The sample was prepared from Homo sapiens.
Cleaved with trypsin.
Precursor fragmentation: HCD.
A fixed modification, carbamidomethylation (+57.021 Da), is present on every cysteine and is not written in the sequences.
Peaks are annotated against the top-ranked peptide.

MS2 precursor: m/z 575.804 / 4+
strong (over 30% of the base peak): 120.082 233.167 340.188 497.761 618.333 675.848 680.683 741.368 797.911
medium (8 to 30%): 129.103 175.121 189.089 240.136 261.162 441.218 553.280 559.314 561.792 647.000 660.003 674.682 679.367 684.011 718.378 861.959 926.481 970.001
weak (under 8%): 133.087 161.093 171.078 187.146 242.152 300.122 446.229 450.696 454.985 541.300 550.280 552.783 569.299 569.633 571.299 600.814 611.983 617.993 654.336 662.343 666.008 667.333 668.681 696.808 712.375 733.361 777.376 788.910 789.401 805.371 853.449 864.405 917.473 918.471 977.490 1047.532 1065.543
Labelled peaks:
120.082,immonium F
680.683,y17³⁺
233.167,a2
797.911,y13²⁺
741.368,y12²⁺
618.333,y10²⁺
497.761,y8²⁺
340.188,y5²⁺
675.848,y11²⁺
561.792,y9²⁺
861.959,y14²⁺
261.162,b2
647.000,y16³⁺
441.218,y7²⁺
718.378,y18³⁺
926.481,y15²⁺
553.280,y9-NH3²⁺
679.367,y5
970.001,y16²⁺
189.089,TS internal
175.121,y1
864.405,y7-NH3
171.078,TS-H2O internal
161.093,TS-CO internal
617.993,y15³⁺
789.401,y13-NH3²⁺
1065.543,b9
977.490,y8-NH3
552.783,y9-H2O²⁺
667.333,y11-NH3²⁺
446.229,TSEK internal
662.343,y5-NH3
917.473,y15-H2O²⁺
242.152,LQ internal
788.910,y13-H2O²⁺
571.299,precursor-H2O⁴⁺
853.449,y14-NH3²⁺
777.376,y6-NH3
1047.532,b9-H2O
Best match: FLTSEKLMDLQLSDSNFRR
Estimated confidence: firm
Formula: C100H162N28O32S
Explained intensity: 84%
Cleavages seen: 14 of 18
From protein: THO complex subunit 1 (THOC1, Q96FV9)
Neutral mass: 2299.187 Da
Residues the ladder does not order: S13-D14, S15-R18